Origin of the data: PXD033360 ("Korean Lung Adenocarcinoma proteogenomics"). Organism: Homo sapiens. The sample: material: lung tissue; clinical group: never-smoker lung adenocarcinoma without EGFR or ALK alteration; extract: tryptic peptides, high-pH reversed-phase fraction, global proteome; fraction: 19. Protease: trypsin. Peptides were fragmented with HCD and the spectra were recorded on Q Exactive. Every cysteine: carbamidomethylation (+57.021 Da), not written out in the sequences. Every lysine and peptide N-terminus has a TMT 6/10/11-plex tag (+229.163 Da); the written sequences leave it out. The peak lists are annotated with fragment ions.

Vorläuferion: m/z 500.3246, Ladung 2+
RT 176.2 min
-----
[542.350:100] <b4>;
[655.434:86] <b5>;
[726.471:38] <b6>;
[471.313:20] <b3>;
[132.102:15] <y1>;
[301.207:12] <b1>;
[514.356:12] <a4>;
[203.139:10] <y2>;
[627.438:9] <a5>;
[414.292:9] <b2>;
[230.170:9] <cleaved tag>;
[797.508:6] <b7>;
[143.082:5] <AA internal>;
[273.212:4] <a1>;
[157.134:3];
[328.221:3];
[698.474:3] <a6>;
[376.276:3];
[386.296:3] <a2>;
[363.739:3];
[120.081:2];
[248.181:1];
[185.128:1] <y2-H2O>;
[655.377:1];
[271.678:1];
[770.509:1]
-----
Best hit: ALGALAAAL
Probability: 99%
Modified residues: only the fixed ones | Chemical formula: C43[13C]4H83N10[15N]O12 | Matched intensity: 95% | From protein: 2'-5'-oligoadenylate synthase 3 (OAS3, Q9Y6K5) | Residues: 32-40 | Taxon: Homo sapiens | Observed mass: 998.635 Da | Termini: one end was not made by the enzyme